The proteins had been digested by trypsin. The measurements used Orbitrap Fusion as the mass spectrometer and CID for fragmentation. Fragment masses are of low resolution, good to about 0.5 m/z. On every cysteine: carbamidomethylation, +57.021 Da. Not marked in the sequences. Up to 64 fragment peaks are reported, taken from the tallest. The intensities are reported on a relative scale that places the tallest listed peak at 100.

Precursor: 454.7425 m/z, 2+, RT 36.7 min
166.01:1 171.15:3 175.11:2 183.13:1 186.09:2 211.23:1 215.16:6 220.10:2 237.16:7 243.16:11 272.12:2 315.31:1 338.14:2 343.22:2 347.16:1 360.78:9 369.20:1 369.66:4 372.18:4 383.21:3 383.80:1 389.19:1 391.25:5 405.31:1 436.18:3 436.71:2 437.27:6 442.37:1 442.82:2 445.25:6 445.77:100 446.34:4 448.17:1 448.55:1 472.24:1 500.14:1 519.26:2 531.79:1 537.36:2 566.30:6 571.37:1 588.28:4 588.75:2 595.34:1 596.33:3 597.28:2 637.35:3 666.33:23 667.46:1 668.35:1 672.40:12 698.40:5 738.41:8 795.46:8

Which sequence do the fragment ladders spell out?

With m/z 454.7425 and charge 2+, the precursor has a neutral mass of 907.470 Da.

y series, read from the C-terminus, beginning at water plus a proton (19.018):
y ion 437.27: +418.25 = unidentified residues
y ion 566.30: +129.03 = E
y ion 637.35: +71.05 = A
y ion 738.41: +101.06 = T
y ion 795.46: +57.05 = G
How far from the last y ion to MH+? 113.02 = L/I

b ions in order from the N-terminus, measured from a proton (1.007):
b2 171.15: +170.14 = a gap that could be A + V, or G + L/I
b3 272.12: +100.97 = T

The steps fix LGTAE{418.25}, where a mass stands for residues that they leave open. Read L as L or I.

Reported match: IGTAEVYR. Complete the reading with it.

418.25: VYR, 418.233 by calculation
Its calculated mass is 907.476 Da, and the precursor gives 907.470.

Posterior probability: 99%
What each peak is: precursor-H2O 2+ 445.77, y6-H2O 2+ 360.78, y6 738.41, y7 795.46, y4 566.30, y3 437.27, y6 2+ 369.66, y5 637.35, b2 171.15, b3 272.12